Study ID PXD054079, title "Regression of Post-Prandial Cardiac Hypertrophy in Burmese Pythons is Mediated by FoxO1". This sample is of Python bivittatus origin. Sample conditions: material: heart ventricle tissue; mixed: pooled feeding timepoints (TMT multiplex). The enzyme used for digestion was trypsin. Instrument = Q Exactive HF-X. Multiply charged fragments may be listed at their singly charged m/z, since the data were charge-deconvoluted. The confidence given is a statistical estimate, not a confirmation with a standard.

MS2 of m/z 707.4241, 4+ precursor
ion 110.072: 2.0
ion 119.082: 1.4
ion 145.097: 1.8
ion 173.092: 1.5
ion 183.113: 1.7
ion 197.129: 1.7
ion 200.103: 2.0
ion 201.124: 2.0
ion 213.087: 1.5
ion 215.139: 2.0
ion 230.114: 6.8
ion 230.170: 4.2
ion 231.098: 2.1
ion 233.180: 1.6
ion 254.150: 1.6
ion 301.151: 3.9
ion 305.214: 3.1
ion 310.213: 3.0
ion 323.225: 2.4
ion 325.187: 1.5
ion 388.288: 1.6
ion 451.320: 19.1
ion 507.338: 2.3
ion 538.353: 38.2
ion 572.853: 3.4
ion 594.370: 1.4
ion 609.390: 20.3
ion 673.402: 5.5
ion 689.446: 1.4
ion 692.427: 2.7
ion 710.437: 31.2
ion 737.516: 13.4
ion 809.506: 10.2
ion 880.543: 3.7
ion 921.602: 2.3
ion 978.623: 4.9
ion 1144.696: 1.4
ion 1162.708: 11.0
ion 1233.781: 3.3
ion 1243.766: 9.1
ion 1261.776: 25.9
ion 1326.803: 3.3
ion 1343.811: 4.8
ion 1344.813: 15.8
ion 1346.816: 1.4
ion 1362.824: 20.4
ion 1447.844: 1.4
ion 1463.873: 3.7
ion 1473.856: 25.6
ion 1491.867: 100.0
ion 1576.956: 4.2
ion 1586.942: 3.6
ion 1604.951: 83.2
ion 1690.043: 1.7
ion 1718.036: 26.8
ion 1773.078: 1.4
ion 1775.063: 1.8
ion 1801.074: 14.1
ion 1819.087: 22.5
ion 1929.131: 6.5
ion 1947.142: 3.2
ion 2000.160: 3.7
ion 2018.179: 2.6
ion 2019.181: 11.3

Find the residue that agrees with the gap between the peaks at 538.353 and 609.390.
The residue matching the gap of 71.037 is alanine (A), residue mass 71.037.

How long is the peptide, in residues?
Peptide length = 19 residues.

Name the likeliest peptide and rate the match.
[+304.2071]-K[+304.2071]PSGPSVTELLTQAVTASK[+304.2071]
ID confidence: 99%

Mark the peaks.
1491.87 b9, 1604.95 b10, 538.35 y2, 710.44 y4, 1718.04 b11, 1261.78 b7, 1473.86 b9-H2O, 1819.09 b12, 1362.82 b8, 609.39 y3, 451.32 y1, 1344.81 b8-H2O, 1801.07 b12-H2O, 737.52 b1, 1162.71 b6, 809.51 y5, 1243.77 b7-H2O, 230.11 internal TQ, 1929.13 b13-H2O, 673.40 b8-NH3(2+), 978.62 b4, 1576.96 a10, 301.15 internal TQA, 880.54 y6, 1463.87 a9, 2000.16 b14-H2O, 1586.94 b10-H2O, 572.85 b6-H2O(2+), 1233.78 a7, 1947.14 b13, 305.21 whole tag, 692.43 y4-H2O, 2018.18 b14, 921.60 b3, 231.10 internal TE, 200.10 internal QA, 215.14 internal LT, 201.12 internal VT, 145.10 internal TA-CO, 197.13 internal LT-H2O, 183.11 internal VT-H2O, 1690.04 a11, 173.09 internal TA, 213.09 internal TE-H2O, 1144.70 b6-H2O, 1447.84 y11-NH3